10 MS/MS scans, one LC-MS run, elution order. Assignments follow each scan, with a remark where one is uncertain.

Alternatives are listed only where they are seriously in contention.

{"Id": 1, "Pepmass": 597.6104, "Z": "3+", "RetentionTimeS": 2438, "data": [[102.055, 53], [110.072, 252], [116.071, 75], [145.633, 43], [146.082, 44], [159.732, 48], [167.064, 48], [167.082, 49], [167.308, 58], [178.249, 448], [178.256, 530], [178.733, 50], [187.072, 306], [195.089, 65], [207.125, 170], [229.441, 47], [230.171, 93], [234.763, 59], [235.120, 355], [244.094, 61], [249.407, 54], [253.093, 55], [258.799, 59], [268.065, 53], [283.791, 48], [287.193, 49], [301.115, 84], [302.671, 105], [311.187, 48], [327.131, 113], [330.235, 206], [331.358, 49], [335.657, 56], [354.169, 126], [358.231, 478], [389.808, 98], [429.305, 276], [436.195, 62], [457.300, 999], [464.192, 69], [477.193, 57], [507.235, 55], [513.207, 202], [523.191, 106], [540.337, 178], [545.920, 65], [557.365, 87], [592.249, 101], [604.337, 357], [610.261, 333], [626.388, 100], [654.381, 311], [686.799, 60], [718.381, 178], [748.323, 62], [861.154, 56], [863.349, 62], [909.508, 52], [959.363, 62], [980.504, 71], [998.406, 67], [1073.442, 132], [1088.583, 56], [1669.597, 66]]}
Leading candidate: [+229.1629]-GAVM[+15.9949]NPNDHPHGGGEG
Match confidence: 0.90
Matched intensity: 64%; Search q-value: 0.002; Precursor neutral mass: 1789.809 Da; Order not fixed by the main ion series: P6-H9, H11-G16
Identified fragments:
immonium E: 102.055
immonium H: 110.072
y2-18: 187.072
internal HG: 195.089
internal HP-28: 207.125
whole tag: 230.171
internal HP: 235.120
y3-18: 244.094
internal DH: 253.093
b1: 287.193
y4-18: 301.115
internal PND: 327.131
a2: 330.235
b2: 358.231
a3: 429.305
b3: 457.300
internal PNDH: 464.192
y6: 513.207
b4-64: 540.337
y7-18: 592.249
b4: 604.337
y7: 610.261
b5-64: 654.381
b5: 718.381
y10-17: 959.363
b8-64: 980.504
y11: 1073.442

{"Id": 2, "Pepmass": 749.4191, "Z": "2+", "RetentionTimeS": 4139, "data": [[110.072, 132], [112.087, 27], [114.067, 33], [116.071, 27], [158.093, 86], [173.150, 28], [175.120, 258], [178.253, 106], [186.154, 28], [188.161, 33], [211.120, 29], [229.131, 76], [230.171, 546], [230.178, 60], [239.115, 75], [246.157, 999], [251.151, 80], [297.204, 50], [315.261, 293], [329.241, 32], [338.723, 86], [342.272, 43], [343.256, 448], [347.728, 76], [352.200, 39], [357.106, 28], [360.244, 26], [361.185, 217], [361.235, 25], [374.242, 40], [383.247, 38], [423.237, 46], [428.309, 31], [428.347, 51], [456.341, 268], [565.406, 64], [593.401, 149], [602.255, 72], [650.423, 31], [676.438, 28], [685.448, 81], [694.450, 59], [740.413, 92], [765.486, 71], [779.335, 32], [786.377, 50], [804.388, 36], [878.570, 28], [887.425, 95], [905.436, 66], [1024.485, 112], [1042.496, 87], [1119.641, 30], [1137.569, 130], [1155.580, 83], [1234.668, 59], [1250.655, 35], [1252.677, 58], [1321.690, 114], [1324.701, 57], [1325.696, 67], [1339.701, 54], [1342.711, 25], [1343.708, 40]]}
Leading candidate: unidentified
Precursor neutral mass: 1496.824 Da

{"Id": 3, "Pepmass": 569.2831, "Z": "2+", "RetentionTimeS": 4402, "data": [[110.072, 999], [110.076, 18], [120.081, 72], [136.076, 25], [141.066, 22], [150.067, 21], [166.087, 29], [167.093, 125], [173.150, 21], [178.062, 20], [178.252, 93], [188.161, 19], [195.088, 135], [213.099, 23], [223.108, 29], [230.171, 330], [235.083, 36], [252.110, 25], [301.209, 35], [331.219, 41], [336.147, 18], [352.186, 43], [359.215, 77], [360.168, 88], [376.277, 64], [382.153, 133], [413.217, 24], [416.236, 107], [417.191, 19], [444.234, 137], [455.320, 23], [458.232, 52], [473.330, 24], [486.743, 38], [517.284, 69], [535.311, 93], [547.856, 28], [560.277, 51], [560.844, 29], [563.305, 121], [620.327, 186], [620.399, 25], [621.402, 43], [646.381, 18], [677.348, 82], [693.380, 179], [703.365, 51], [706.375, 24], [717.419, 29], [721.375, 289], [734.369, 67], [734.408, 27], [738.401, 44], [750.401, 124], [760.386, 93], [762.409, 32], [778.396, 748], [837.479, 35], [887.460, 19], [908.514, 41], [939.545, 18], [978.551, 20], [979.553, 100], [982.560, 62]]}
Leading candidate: [+229.1629]-EGFGTGHGF
Match confidence: 0.99
Matched intensity: 72%; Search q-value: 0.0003; Precursor neutral mass: 1136.552 Da; Order not fixed by the main ion series: none
Identified fragments:
immonium H: 110.072
immonium F: 120.081
y1: 166.087
internal GH-28: 167.093
internal GH: 195.088
y2: 223.108
whole tag: 230.171
internal GHG: 252.110
a1: 331.219
b1: 359.215
y3: 360.168
b2: 416.236
y4: 417.191
b7^2: 458.232
b8^2: 486.743
a3: 535.311
parent-18^2: 560.277
b3: 563.305
b4: 620.327
a5: 693.380
b5-18: 703.365
b5: 721.375
a6: 750.401
b6-18: 760.386
b6: 778.396

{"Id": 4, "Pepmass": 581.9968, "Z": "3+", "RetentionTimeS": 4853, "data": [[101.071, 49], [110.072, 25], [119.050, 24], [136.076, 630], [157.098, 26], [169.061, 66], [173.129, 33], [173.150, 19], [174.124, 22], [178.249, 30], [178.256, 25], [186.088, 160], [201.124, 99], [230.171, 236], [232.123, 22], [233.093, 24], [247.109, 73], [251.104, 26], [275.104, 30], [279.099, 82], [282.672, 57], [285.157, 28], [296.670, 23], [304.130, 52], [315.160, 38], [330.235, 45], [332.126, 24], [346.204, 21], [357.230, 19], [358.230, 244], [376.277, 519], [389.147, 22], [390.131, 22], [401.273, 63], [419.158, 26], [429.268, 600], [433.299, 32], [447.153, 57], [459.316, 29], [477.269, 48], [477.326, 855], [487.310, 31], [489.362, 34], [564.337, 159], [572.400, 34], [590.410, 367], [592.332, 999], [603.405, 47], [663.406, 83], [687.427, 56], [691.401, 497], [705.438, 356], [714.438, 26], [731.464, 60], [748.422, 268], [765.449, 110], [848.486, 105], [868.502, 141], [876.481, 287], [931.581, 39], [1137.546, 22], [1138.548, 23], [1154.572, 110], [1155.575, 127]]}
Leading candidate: [+229.1629]-QAYVGQYDLTK[+229.1629]
Match confidence: 0.99
Matched intensity: 85%; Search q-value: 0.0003; Precursor neutral mass: 1742.969 Da; Order not fixed by the main ion series: none
Identified fragments:
immonium Q: 101.071
immonium Y: 136.076
internal VG: 157.098
internal GQ: 186.088
whole tag: 230.171
internal YD-28: 251.104
internal YD: 279.099
internal VGQ: 285.157
a1: 330.235
b1: 358.230
y1: 376.277
a2: 401.273
b2: 429.268
y2-18: 459.316
y2: 477.326
a3: 564.337
y3-18: 572.400
y3: 590.410
b3: 592.332
a4: 663.406
y4-18: 687.427
b4: 691.401
y4: 705.438
b5: 748.422
a6: 848.486
y5: 868.502
b6: 876.481
b8-17: 1137.546
b8-17 isotope: 1138.548
b8: 1154.572
b8 isotope: 1155.575

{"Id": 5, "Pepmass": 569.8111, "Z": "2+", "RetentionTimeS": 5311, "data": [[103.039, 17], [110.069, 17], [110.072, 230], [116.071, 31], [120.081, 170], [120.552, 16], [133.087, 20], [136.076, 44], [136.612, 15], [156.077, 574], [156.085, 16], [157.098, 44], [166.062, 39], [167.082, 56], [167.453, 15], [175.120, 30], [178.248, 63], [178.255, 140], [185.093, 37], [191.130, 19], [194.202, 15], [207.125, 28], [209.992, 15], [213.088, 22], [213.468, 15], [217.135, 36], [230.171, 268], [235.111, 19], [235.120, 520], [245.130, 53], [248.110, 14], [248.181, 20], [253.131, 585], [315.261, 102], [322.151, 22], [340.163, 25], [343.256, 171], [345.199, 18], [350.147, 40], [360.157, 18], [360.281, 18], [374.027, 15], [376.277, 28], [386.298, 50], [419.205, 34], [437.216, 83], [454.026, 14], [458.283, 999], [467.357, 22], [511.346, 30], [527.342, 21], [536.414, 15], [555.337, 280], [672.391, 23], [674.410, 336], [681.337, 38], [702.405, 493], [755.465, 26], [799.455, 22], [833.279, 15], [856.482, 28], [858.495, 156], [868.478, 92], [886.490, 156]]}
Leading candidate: [+229.1629]-LDPFPSPH
Match confidence: 0.99
Matched intensity: 86%; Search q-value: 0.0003; Precursor neutral mass: 1137.608 Da; Order not fixed by the main ion series: none
Identified fragments:
immonium H: 110.072
immonium F: 120.081
y1: 156.077
internal PS-28: 157.098
internal PS-18: 167.082
internal PS: 185.093
internal DP: 213.088
internal PF-28: 217.135
whole tag: 230.171
y2-18: 235.120
internal PF: 245.130
y2: 253.131
a1: 315.261
y3-18: 322.151
y3: 340.163
b1: 343.256
internal DPF: 360.157
y4-18: 419.205
y4: 437.216
b2: 458.283
a3: 527.342
b3: 555.337
a4: 674.410
y6: 681.337
b4: 702.405
b5: 799.455
a6: 858.495
b6-18: 868.478
b6: 886.490

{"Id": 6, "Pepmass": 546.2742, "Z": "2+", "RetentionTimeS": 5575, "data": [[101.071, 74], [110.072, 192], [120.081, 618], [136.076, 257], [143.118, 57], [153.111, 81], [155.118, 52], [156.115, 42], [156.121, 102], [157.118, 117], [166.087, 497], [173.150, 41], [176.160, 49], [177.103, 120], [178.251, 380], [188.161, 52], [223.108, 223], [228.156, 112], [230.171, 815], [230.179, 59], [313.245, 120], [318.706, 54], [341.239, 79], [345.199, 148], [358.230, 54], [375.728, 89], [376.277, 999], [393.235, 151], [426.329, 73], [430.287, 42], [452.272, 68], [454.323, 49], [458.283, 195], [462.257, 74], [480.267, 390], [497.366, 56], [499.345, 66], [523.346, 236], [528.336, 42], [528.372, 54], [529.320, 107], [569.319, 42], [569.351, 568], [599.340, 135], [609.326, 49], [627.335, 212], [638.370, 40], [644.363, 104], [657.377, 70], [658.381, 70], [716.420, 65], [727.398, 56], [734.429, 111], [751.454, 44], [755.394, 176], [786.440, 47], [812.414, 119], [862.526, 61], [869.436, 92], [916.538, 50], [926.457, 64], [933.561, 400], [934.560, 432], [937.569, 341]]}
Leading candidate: [+229.1629]-YSFQGGGF
Match confidence: 0.99
Matched intensity: 39%; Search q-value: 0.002; Precursor neutral mass: 1090.534 Da; Order not fixed by the main ion series: none
Identified fragments:
immonium Q: 101.071
immonium F: 120.081
immonium Y: 136.076
y1: 166.087
y2: 223.108
whole tag: 230.171
b1: 393.235
a2: 452.272
b2-18: 462.257
b2: 480.267
a3: 599.340
b3-18: 609.326
b3: 627.335
a4: 727.398
b4: 755.394
b5: 812.414
b6: 869.436
b7: 926.457

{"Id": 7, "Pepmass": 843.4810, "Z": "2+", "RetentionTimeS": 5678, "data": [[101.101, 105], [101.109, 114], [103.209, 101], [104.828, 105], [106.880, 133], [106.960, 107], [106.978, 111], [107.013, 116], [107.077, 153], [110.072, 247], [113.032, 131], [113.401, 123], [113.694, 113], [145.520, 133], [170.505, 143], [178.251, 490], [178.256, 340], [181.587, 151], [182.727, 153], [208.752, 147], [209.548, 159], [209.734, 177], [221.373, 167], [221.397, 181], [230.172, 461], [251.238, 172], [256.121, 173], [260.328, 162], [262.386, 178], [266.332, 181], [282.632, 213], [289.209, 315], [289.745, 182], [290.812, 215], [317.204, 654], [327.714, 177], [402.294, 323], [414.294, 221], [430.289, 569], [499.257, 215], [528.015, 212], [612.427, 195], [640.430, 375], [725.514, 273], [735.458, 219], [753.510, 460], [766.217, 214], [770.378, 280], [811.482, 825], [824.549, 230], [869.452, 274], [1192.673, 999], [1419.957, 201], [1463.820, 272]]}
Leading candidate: [+229.1629]-SLPLLAPM[+15.9949]SEVAGR
Match confidence: 0.60
Precursor neutral mass: 1684.947 Da
Identified fragments:
whole tag: 230.172
a1: 289.209
b1: 317.204
a2: 402.294
b2: 430.289
b4: 640.430
a5: 725.514
b5: 753.510
parent-64^2: 811.482
b6: 824.549
y9-64: 869.452
y12-64: 1192.673

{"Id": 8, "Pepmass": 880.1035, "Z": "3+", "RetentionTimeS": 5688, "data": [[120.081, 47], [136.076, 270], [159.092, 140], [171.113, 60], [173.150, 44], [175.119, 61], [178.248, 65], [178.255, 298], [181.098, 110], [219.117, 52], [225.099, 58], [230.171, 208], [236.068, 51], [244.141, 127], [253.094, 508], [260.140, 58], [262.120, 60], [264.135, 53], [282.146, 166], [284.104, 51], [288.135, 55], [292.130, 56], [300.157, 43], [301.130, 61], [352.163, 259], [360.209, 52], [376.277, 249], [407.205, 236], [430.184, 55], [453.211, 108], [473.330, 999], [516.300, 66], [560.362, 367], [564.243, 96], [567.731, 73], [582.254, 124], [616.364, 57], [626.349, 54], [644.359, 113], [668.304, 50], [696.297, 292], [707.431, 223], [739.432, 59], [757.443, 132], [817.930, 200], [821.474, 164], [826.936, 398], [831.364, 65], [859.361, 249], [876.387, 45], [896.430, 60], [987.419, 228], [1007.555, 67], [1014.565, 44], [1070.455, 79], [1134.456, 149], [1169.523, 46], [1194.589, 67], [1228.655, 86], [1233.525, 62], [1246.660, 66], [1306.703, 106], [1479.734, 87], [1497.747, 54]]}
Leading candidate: DHVTENYQM[+15.9949]VVPTTWNFSPK[+229.1629]
Match confidence: 0.99
Matched intensity: 70%; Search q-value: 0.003; Precursor neutral mass: 2637.289 Da; Order not fixed by the main ion series: D1-H2, P12-T14
Identified fragments:
immonium F: 120.081
immonium Y: 136.076
immonium W: 159.092
a2: 225.099
whole tag: 230.171
b2: 253.094
internal TW-28: 260.140
internal NF: 262.120
internal YQ-28: 264.135
internal PTT-18: 282.146
internal TW: 288.135
internal YQ: 292.130
internal PTT: 300.157
internal WN: 301.130
b3: 352.163
y1: 376.277
b7^2: 430.184
b4: 453.211
y2: 473.330
y3: 560.362
b5-18: 564.243
b9^2: 567.731
b5: 582.254
a6: 668.304
b6: 696.297
y4: 707.431
y12-17^2: 817.930
y5: 821.474
a7: 831.364
b7: 859.361
b8: 987.419
y6: 1007.555
b9-64: 1070.455
b9: 1134.456
b10-64: 1169.523
b10: 1233.525
y9: 1306.703

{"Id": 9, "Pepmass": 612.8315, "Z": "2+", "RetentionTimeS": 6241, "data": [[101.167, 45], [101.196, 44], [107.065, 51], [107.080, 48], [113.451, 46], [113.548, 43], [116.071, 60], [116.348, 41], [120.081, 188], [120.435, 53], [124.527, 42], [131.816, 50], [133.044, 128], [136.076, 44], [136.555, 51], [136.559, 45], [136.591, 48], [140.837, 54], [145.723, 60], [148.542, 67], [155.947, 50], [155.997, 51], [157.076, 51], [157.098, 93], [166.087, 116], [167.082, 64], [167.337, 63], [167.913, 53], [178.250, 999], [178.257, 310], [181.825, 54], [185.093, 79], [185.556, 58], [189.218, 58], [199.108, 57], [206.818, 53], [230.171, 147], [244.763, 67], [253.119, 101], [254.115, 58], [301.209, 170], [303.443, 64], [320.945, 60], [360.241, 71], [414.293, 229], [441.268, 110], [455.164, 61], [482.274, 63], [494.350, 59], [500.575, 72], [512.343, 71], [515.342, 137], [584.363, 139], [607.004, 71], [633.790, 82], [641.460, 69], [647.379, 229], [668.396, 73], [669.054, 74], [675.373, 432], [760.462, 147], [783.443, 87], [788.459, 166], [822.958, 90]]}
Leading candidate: [+229.1629]-AITC[+57.0215]LPSSF
Match confidence: 0.99
Matched intensity: 33%; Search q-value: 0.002; Precursor neutral mass: 1223.648 Da; Order not fixed by the main ion series: P6-S7
Identified fragments:
immonium F: 120.081
immonium C(cam): 133.044
y1: 166.087
whole tag: 230.171
y2: 253.119
b1: 301.209
b2: 414.293
b3: 515.342
a4: 647.379
b4: 675.373
a5: 760.462
b5: 788.459

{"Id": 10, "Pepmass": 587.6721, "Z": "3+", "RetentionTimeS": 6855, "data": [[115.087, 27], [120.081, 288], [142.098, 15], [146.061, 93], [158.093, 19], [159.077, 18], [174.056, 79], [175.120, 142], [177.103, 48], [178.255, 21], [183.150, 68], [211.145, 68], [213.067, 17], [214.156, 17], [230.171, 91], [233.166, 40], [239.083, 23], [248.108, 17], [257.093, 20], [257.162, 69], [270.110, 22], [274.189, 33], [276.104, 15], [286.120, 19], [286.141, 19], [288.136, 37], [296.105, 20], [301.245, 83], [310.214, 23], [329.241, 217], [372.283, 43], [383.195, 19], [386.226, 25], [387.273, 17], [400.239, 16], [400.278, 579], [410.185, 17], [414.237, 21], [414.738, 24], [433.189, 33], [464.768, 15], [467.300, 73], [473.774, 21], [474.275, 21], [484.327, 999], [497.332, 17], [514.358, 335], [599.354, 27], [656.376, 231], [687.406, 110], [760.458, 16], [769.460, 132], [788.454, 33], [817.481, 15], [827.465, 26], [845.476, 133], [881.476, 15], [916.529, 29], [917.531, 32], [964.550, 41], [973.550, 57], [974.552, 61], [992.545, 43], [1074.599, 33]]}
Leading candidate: [+229.1629]-VAPW[+3.9949]TGFLGDPIVR
Match confidence: 0.90
Matched intensity: 80%; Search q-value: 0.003; Precursor neutral mass: 1759.994 Da; Order not fixed by the main ion series: none
Identified fragments:
immonium F: 120.081
y1-17: 158.093
internal TG: 159.077
y1: 175.120
internal PI-28: 183.150
internal PI: 211.145
whole tag: 230.171
y2-17: 257.162
internal GDP: 270.110
y2: 274.189
internal LGD: 286.141
internal PW[+3.9949]: 288.136
a1: 301.245
internal PIV: 310.214
b1: 329.241
a2: 372.283
internal LGDP: 383.195
y3: 387.273
b2: 400.278
y4-17: 467.300
y4: 484.327
b3: 497.332
y5: 599.354
y6: 656.376
b4: 687.406
a5: 760.458
y7: 769.460
b5: 788.454
a6: 817.481
b6-18: 827.465
b6: 845.476
y8: 916.529
y8 isotope: 917.531
a7: 964.550
y9: 973.550
y9 isotope: 974.552
b7: 992.545
y10: 1074.599

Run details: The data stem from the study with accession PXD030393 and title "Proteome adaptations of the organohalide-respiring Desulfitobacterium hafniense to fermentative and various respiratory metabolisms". The sample was sourced from Desulfitobacterium hafniense DCB-2. The sample: strain: DCB-2; material: cells; extract: OFF-Gel peptide fraction; fraction: 04. The sample was digested using trypsin. The peptide ions were fragmented by HCD; the mass spectrometer was Orbitrap Fusion Lumos.